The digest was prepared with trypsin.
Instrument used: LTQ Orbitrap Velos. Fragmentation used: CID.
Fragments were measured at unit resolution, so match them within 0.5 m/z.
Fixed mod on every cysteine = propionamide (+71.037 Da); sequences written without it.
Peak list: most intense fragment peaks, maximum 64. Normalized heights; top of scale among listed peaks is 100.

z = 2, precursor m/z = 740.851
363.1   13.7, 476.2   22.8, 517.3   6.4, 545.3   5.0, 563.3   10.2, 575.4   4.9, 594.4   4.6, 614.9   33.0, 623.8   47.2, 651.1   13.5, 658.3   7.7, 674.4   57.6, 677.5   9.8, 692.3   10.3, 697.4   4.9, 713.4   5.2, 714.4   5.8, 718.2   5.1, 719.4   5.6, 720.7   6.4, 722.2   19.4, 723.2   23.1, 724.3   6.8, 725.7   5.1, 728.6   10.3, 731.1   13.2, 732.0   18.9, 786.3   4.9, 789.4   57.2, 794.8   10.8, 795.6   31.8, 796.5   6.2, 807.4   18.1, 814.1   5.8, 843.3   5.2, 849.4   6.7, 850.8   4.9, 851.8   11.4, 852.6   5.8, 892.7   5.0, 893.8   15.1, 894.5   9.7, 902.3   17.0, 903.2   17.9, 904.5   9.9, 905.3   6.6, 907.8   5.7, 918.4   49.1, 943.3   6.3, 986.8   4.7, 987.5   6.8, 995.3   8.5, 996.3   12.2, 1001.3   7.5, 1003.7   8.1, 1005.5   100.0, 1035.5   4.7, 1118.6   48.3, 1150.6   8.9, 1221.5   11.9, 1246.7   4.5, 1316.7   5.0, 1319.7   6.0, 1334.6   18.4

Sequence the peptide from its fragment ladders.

The precursor ion at m/z 740.851 carries charge 2+, so its neutral mass is 1479.687 Da.

Reading the y ions from the C-terminus, with water plus a proton (19.018) as the start:
y 674.4: +655.4 = an unassigned stretch
y 789.4: +115.0 = D
y 918.4: +129.0 = E
y 1005.5: +87.1 = S
y 1118.6: +113.1 = L/I
y 1246.7: +128.1 = K/Q
MH+ exceeds the last y ion by 234.0, corresponding to maybe A + Y, or F + S, or H + P, or M(+15.99) + S; order not shown

b ladder, starting at 1.007 for a proton, read from the N-terminus:
b 363.1: +362.1 = an unassigned stretch
b 476.2: +113.1 = L/I
b 563.3: +87.1 = S
b 692.3: +129.0 = E
b 807.4: +115.1 = D
b 904.5: +97.1 = P
b 1150.6: +246.1 = maybe D + M, or F + V, or M(+15.99) + V; order not shown
b 1221.5: +70.9 = A
b 1334.6: +113.1 = L/I
From the final b ion to the whole peptide (MH+ minus water): 128.1 = K/Q

The steps fix <234.0>(K/Q)LSEDP<246.1>AL(K/Q), where a mass stands for residues that they leave open. I and L are not distinguished.

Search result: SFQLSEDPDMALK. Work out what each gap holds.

SF weighs 234.100, for the gap of 234.0.
DM weighs 246.067, for the gap of 246.1.
The peptide's calculated mass is 1479.692 Da.

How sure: near certain, 99%
Interpreted peaks: 1005.5 is y9, 674.4 is y6, 789.4 is y7, 918.4 is y8, 1118.6 is y10, 623.8 is y11++, 614.9 is y11-H2O++, 476.2 is b4, 732.0 is p-H2O++, 1334.6 is b12, 807.4 is b7, 363.1 is b3, 1221.5 is b11, 692.3 is b6, 563.3 is b5, 904.5 is b8, 1150.6 is b10, 987.5 is y9-H2O, 905.3 is b8 isotope, 1316.7 is b12-H2O, 545.3 is b5-H2O, 697.4 is y12++, 1246.7 is y11